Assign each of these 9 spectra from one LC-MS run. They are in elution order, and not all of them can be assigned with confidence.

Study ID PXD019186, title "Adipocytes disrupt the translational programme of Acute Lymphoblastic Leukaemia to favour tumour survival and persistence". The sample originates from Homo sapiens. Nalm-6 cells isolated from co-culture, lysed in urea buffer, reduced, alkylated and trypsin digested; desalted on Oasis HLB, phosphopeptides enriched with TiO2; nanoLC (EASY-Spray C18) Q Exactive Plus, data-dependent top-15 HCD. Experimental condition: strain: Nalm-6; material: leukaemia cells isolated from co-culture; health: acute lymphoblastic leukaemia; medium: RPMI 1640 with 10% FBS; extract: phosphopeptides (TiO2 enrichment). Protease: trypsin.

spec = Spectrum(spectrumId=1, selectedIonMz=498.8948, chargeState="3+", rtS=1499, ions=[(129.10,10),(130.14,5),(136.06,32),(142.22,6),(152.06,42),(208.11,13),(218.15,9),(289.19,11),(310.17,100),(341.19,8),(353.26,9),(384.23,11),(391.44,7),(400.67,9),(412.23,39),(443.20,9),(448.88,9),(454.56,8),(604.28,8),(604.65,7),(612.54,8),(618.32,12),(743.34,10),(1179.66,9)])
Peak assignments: {"y_2 +AK": 218.15, "y_3 +A": 289.19, "y_6 +NNT": 618.32, "b_3 +RPS": 341.19, "b_4 +A": 412.23, "y_1-H2O": 129.10, "a_4": 384.23}
First choice: RPSASS(ph)PNNNTAAK
Chance of being right: 80%
Alternatives: RPSAS(ph)SPNNNTAAK - 10%
Same sequence; the site is what is uncertain.

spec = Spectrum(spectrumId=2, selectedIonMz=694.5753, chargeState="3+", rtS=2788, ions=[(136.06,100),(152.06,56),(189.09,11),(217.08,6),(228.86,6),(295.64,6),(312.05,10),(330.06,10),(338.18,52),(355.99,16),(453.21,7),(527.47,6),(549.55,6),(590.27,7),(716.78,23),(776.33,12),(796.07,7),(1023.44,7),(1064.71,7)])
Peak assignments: {"y_2 +YR": 338.18, "y_3 +D": 453.21, "y_4 +H": 590.27, "y_4^2": 295.64, "y_6 +GE": 776.33, "b_2 +SE": 217.08, "y_12-H3PO4^2": 716.78, "a_2": 189.09}
First choice: SEDGYHS(ph)DGDYGEHDYR
Chance of being right: 85%
Alternatives: n/a
Molecular formula: C83H109N24O38P
Error: -1.5 ppm

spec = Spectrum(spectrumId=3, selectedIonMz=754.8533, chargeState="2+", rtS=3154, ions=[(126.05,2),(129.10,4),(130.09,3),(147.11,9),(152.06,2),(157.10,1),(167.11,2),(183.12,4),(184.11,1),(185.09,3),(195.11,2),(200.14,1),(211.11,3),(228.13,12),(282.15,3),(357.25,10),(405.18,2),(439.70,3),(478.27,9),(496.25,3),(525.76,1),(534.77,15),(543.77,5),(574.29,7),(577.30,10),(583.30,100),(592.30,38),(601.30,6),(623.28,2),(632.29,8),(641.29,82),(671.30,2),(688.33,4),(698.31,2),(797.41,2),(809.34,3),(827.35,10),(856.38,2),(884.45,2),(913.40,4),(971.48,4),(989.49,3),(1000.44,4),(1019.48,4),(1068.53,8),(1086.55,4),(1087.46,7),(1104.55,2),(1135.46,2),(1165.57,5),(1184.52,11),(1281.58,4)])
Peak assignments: {"y_1 +K": 147.11, "y_3 +PI": 357.25, "y_6 +SSS(ph)": 698.31, "y_8 +GT": 856.38, "y_9 +G": 913.40, "y_10 +S": 1000.44, "y_11 +S": 1087.46, "y_12 +P": 1184.52, "y_13 +P": 1281.58, "y_13^2": 641.29, "b_2 +IN": 228.13, "y_1-H2O": 129.10, "y_1-NH3": 130.09, "y_11-H3PO4": 989.49, "y_12-H3PO4": 1086.55, "y_12-H3PO4^2": 543.77, "y_13-H3PO4^2": 592.30, "y_13-H2O^2": 632.29, "b_2-NH3": 211.11, "a_2": 200.14, "int(PS-CO)": 157.10, "int(PS)": 185.09, "int(PP)": 195.11, "int(PPS)": 282.15}
First choice: INPPSSGGTSSS(ph)PIK
Chance of being right: 65%
Alternatives: INPPSSGGTS(ph)SSPIK - 15%; INPPSSGGTSS(ph)SPIK - 15%
Same sequence; the site is what is uncertain.

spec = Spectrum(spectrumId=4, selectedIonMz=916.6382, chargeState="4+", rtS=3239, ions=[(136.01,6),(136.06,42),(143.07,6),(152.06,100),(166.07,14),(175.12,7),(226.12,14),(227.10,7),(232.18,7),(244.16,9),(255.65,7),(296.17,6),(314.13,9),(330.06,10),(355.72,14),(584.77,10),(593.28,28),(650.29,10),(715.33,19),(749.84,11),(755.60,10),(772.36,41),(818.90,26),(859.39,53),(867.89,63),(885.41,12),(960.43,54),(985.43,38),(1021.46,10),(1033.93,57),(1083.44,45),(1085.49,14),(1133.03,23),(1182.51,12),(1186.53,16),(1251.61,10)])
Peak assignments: {"y_1 +R": 175.12, "y_6": 715.33, "y_7 +G": 772.36, "y_8 +S": 859.39, "y_9 +T": 960.43, "y_11^2 +PQ": 593.28, "y_14^2 +PES": 749.84, "b_18^2": 1083.44, "y_11-NH3^2": 584.77, "int(PES)": 314.13}
First choice: ARRS(ph)S(ph)EEVDGQHPAQEEVPESPQTSGPEAENR
Chance of being right: 50%
Alternatives: n/a

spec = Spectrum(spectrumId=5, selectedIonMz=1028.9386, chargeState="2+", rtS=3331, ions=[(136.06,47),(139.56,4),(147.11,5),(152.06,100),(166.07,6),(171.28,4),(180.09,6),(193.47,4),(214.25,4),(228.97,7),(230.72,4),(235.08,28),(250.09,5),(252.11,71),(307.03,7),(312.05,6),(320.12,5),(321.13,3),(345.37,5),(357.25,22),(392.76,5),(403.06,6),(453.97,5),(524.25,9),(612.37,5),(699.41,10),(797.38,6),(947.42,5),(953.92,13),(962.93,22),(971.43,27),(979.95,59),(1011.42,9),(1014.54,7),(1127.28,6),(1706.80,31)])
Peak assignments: {"y_1 +K": 147.11, "y_3 +PL": 357.25, "y_4 +S(ph)": 524.25, "y_7 +SSV": 797.38, "b_2 +NH": 252.11, "y_6-H3PO4": 612.37, "y_7-H3PO4": 699.41, "y_10-H3PO4": 1014.54, "b_2-NH3": 235.08, "b_3-H2O": 321.13, "precursor-H3PO4^2": 979.95}
First choice: NHSDSSTSESEVSSVS(ph)PLK
Chance of being right: 85%
Alternatives: n/a
Molecular formula: C79H130N23O39P
Error: -0.4 ppm
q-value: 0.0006

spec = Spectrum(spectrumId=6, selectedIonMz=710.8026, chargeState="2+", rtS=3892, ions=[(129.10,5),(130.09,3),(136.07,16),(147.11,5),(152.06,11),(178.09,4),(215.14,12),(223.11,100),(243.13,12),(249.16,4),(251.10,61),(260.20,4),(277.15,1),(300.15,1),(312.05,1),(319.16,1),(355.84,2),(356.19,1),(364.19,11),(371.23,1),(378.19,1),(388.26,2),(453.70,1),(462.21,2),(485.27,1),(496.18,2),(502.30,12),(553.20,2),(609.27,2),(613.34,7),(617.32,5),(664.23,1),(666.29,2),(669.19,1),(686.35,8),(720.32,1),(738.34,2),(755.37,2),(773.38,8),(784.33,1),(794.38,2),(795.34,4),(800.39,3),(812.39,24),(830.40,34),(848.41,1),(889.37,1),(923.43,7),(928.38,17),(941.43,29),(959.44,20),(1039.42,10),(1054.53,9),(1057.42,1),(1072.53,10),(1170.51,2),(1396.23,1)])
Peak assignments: {"y_1 +K": 147.11, "y_2 +L": 260.20, "y_3 +Q": 388.26, "y_4 +N": 502.30, "y_5 +D": 617.32, "y_6 +S(ph)": 784.33, "y_8 +GS": 928.38, "y_9 +E": 1057.42, "y_10 +L": 1170.51, "b_2 +SY": 251.10, "b_3 +L": 364.19, "y_1-H2O": 129.10, "y_1-NH3": 130.09, "y_3-NH3": 371.23, "y_4-NH3": 485.27, "y_6-H3PO4": 686.35, "y_7-H3PO4": 773.38, "y_8-H3PO4": 830.40, "y_9-H3PO4": 959.44, "y_10-H3PO4": 1072.53, "a_2": 223.11, "int(LE-CO)": 215.14, "int(LE)": 243.13, "int(YL-CO)": 249.16, "int(YL)": 277.15, "int(LEG)": 300.15, "int(NQL)": 356.19}
First choice: SYLEGSS(ph)DNQLK
Chance of being right: 95%
Alternatives: n/a
Molecular formula: C56H90N15O26P
Error: -0.9 ppm
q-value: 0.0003

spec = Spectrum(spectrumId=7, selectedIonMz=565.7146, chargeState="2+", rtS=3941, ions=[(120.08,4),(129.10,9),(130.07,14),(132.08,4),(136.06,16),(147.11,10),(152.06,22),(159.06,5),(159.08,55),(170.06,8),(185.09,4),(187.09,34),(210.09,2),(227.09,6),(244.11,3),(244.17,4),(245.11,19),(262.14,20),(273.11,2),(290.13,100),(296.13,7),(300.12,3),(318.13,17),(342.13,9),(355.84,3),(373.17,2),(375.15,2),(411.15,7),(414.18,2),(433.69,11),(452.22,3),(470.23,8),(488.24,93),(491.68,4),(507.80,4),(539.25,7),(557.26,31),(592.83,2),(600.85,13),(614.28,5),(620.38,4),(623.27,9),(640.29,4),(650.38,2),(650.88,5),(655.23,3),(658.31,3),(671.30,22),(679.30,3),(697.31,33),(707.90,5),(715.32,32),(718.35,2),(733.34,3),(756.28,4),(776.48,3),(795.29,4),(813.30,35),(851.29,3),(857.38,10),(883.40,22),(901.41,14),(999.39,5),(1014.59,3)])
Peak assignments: {"y_1 +K": 147.11, "y_2 +D": 262.14, "y_4 +PE": 488.24, "y_5 +S(ph)": 655.23, "y_6 +T": 756.28, "y_7 +G": 813.30, "y_8 +W": 999.39, "b_2 +MW": 318.13, "b_3 +G": 375.15, "y_1-H2O": 129.10, "y_2-NH3": 245.11, "y_3-H2O": 373.17, "y_4-H2O": 470.23, "y_5-H3PO4": 557.26, "y_6-H3PO4": 658.31, "y_7-H3PO4": 715.32, "y_7-H2O": 795.29, "y_8-H3PO4": 901.41, "y_8-NH3^2": 491.68, "b_2-H2O": 300.12, "b_7-H2O": 851.29, "a_2": 290.13, "int(GT)": 159.08, "int(WG)": 244.11, "int(PED)": 342.13}
First choice: MWGTS(ph)PEDK
Chance of being right: 99%
Alternatives: n/a
Molecular formula: C45H68N11O19PS
Error: -0.4 ppm
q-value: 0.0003

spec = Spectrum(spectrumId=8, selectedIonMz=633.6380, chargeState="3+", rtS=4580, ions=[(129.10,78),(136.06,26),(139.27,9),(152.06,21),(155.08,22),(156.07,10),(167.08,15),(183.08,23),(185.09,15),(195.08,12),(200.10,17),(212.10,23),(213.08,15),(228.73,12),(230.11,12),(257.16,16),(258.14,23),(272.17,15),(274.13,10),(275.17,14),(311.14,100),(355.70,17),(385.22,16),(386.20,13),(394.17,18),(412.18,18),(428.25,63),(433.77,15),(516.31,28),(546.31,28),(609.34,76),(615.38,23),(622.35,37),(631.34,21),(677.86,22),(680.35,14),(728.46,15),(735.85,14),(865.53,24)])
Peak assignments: {"y_2 +QK": 275.17, "y_4 +LQ": 516.31, "y_5 +V": 615.38, "y_6 +L": 728.46, "y_7 +H": 865.53, "y_9^2 +PE": 546.31, "b_2 +(pyro)-QA": 183.08, "b_3 +Q": 311.14, "b_4 +T": 412.18, "y_1-H2O": 129.10, "y_2-H2O": 257.16, "y_2-NH3": 258.14, "y_3-H2O": 385.22, "y_3-NH3": 386.20, "y_11-H3PO4^2": 631.34, "y_12-NH3^2": 735.85, "b_4-H2O": 394.17, "a_2": 155.08, "int(AQ)": 200.10, "int(QT-H2O)": 212.10, "int(QT)": 230.11}
First choice: (pyro)-QAQTQTS(ph)PEHLVLQQK
Chance of being right: 80%
Alternatives: (pyro)-QAQTQT(ph)SPEHLVLQQK - 15%
Same sequence; the site is what is uncertain.

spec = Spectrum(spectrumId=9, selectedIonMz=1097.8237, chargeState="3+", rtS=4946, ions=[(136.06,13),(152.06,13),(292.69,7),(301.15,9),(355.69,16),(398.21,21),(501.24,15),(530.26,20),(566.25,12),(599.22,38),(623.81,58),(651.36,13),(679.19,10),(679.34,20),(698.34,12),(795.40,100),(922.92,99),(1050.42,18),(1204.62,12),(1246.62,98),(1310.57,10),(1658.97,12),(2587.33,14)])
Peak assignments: {"y_4": 530.26, "y_5^2 +A": 301.15, "y_6 +P": 698.34, "y_7 +P": 795.40, "y_7^2": 398.21, "y_11": 1246.62, "y_11^2": 623.81, "y_17-H3PO4^2": 922.92}
First choice: VAESAAAAPQGGPELPPS(ph)PAS(ph)PPEQPPAPEER
Chance of being right: 60%
Alternatives: n/a